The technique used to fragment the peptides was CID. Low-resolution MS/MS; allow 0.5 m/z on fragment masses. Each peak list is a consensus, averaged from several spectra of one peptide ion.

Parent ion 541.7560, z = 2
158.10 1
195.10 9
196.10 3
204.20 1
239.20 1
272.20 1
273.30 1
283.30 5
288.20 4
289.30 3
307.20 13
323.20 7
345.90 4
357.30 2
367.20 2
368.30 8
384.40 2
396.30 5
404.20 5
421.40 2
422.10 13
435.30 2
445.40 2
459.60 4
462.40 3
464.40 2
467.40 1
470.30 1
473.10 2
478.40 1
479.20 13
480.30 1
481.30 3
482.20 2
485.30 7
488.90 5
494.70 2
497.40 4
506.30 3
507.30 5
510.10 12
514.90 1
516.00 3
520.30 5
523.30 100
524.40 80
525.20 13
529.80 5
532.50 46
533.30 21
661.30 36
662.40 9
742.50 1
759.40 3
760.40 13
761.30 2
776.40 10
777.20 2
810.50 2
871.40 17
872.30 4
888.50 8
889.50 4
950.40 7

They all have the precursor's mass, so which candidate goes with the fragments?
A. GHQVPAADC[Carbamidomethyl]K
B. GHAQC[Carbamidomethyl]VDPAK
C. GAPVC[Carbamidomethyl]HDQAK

Best fit: A

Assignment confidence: 98%
Peak labels: parent-H2O 2+ (532.50), y6 (661.30), y8-NH3 (871.40), y7 (760.40), y3 (422.10), y2 (307.20), b8 (776.40), b2 (195.10), y6 iso1 (662.40), y8 (888.50), b3 (323.20), y8 iso1 (889.50), y8-NH3 iso1 (872.30), b8-NH3 (759.40), y7 iso1 (761.30)